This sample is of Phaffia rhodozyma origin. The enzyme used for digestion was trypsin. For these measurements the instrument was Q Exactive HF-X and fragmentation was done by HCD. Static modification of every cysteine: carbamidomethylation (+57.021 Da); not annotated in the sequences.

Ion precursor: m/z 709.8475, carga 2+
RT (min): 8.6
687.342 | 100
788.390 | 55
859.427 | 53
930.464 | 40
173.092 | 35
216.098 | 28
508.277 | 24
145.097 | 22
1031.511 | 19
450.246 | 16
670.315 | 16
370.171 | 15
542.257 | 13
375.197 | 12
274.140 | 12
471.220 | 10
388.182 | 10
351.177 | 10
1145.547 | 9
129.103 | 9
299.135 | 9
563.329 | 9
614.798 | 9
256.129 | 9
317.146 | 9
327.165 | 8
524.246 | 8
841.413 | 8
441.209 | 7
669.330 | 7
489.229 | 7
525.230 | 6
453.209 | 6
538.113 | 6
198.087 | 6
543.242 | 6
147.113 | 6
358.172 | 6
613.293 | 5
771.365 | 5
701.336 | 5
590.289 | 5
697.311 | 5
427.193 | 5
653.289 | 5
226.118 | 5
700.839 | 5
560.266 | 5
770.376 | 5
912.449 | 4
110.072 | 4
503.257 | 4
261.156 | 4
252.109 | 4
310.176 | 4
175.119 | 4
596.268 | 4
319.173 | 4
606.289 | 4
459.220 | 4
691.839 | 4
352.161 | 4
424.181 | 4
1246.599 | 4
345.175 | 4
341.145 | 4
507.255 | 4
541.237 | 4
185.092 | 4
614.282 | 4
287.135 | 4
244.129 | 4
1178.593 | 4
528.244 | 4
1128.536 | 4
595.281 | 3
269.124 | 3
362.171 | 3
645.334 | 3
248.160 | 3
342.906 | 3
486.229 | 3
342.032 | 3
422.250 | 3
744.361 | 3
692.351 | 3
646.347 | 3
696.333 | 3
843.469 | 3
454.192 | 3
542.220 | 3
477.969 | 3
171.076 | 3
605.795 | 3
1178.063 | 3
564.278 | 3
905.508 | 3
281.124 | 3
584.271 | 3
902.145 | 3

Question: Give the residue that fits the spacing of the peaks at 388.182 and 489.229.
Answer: For a gap of 101.047, the match is threonine (T), with residue mass 101.048.

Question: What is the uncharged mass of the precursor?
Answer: The expression (m/z − 1.00728) × 2 evaluates to 1417.680 Da.

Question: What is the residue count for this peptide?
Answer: Its length is 14 residues.

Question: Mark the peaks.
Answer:
147.113	y1
261.156	y2
375.197	y3
503.257	y4
590.289	y5
687.342	y6
788.390	y7
859.427	y8
930.464	y9
1031.511	y10
1145.547	y11
1246.599	y12
173.092	b2
274.140	b3
388.182	b4
489.229	b5
560.266	b6
129.103	y1-H2O
244.129	y2-NH3
358.172	y3-NH3
486.229	y4-NH3
669.330	y6-H2O
670.315	y6-NH3
770.376	y7-H2O
771.365	y7-NH3
841.413	y8-H2O
912.449	y9-H2O
507.255	y10-H2O++
1128.536	y11-NH3
564.278	y11-H2O++
614.798	y12-H2O++
256.129	b3-H2O
370.171	b4-H2O
471.220	b5-H2O
542.257	b6-H2O
543.242	b6-NH3
613.293	b7-H2O
614.282	b7-NH3
145.097	a2
700.839	precursor-H2O++
701.336	precursor-NH3++
185.092	PS internal
198.087	TN-H2O internal
216.098	TN internal
269.124	ATN-H2O internal
287.135	ATN internal
299.135	TNT-H2O internal
317.146	TNT internal
345.175	TAAT internal
427.193	PSQN internal
541.237	PSQNN internal

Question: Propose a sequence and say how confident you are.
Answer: TATNTAATPSQNNK
Reliability: confident

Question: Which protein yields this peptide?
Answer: RNA helicase (A0A0F7SFJ3), residues 1460 to 1473.

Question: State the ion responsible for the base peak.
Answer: The annotation at m/z 687.342 is y6, which stands for the last 6 residues (PSQNNK), charge 1+.

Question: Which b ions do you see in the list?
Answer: b2, b3, b4, b5 and b6.